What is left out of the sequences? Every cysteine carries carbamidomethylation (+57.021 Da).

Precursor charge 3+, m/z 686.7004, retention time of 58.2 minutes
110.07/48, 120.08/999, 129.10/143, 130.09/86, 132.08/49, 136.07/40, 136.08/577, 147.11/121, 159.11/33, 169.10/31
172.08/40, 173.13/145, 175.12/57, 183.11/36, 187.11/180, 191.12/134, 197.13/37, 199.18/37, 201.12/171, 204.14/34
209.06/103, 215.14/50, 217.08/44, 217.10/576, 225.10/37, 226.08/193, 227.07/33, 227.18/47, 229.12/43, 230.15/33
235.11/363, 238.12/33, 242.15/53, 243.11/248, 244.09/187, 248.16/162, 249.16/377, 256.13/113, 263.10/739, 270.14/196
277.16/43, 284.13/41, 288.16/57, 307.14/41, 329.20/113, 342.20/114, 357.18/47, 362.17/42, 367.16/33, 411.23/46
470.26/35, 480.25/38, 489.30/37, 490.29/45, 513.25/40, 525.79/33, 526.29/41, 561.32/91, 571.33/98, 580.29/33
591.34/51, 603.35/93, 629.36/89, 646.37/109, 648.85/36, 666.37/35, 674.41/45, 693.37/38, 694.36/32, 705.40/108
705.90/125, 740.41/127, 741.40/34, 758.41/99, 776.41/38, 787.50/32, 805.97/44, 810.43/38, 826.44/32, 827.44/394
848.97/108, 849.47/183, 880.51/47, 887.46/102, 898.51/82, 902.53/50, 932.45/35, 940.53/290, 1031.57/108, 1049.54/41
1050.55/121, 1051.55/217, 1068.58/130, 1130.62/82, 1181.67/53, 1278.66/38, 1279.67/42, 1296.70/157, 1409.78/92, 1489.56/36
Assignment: FDVSSILDLQLSHNQLTK
Probability: 99%
Monoisotopic mass: 2057.0793 Da
Error: +0.0 ppm
Bond coverage: 13 of 17
Source protein: Keratocan (KERA, O60938)
Position in protein: 259-276
Species: Homo sapiens
Precursor neutral mass: 2057.079 Da
Peak assignments: 110.07 (H immonium), 120.08 (F immonium), 129.10 (y1-H2O), 130.09 (y1-NH3), 147.11 (y1), 159.11 (internal VS-CO), 169.10 (internal VS-H2O), 173.13 (internal SI-CO), 183.11 (internal SI-H2O), 187.11 (internal VS), 197.13 (internal LT-H2O), 199.18 (internal IL-CO), 201.12 (internal SI), 215.14 (internal LT), 225.10 (internal SH), 227.18 (internal IL), 229.12 (internal LD), 230.15 (y2-H2O), 235.11 (a2), 242.15 (internal LQ), 243.11 (internal NQ), 248.16 (y2), 263.10 (b2), 270.14 (internal SSI-H2O), 288.16 (internal SSI), 342.20 (internal ILD), 357.18 (internal DLQ), 362.17 (b3), 470.26 (internal LDLQ), 489.30 (y4), 525.79 (y9-H2O²⁺), 526.29 (y9-NH3²⁺), 591.34 (y10²⁺), 603.35 (y5), 648.85 (y11²⁺), 705.40 (y12²⁺), 705.90 (y12²⁺ M+1), 740.41 (y6), 776.41 (b14-H2O²⁺), 810.43 (y7-NH3), 827.44 (y7), 848.97 (y15²⁺), 849.47 (y15²⁺ M+1), 898.51 (y16²⁺), 940.53 (y8), 1050.55 (y9-H2O), 1051.55 (y9-NH3), 1068.58 (y9), 1181.67 (y10), 1279.67 (y11-NH3), 1296.70 (y11), 1409.78 (y12)

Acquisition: Taxon: Homo sapiens. Acquired with HCD fragmentation.